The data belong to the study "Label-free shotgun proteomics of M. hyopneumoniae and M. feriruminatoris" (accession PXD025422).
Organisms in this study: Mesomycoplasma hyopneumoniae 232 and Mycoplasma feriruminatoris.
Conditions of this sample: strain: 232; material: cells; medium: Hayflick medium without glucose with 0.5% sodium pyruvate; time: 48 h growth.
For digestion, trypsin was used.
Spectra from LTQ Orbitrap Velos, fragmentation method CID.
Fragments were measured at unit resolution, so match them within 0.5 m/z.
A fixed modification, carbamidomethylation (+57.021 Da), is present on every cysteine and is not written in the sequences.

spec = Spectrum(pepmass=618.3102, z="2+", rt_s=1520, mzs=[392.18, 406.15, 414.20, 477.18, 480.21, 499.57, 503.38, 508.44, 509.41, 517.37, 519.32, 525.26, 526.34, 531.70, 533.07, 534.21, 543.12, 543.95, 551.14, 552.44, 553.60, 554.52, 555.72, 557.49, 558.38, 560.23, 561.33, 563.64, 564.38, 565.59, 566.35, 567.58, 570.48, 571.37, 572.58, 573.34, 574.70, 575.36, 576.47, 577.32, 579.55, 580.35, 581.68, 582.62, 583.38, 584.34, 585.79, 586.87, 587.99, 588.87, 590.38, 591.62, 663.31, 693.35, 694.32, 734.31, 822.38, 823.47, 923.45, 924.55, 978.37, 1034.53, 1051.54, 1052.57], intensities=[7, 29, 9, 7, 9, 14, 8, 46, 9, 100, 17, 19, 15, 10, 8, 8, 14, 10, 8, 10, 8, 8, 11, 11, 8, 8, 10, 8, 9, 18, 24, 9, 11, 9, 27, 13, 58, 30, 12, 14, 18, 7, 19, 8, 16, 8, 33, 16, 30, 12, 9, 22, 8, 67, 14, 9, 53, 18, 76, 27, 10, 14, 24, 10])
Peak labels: 406.15 [y4]; 519.32 [y5]; 693.35 [y7]; 822.38 [y8]; 923.45 [y9]; 1051.54 [y10]; 574.70 [y11²⁺]; 414.20 [b4]; 543.12 [b5]; 1034.53 [y10-NH3]; 525.26 [b5-H2O]; 694.32 [y7 13C]; 823.47 [y8 13C]; 924.55 [y9 13C]; 1052.57 [y10 13C]
Assignment: SPQTESSLSTAK (confidence 99%)
Elemental formula: C50H86N14O22 | Calculated monoisotopic mass: 1234.6041 Da | Mass error: +1.4 ppm | Explained intensity: 38% | Bonds covered: 7 of 11 | Source protein: P110 membrane protein (p110, Q600G1) | Organism: Mesomycoplasma hyopneumoniae | Observed mass: 1234.606 Da | Termini: one end was not made by the enzyme | Order not fixed by the main ion series: S9-K12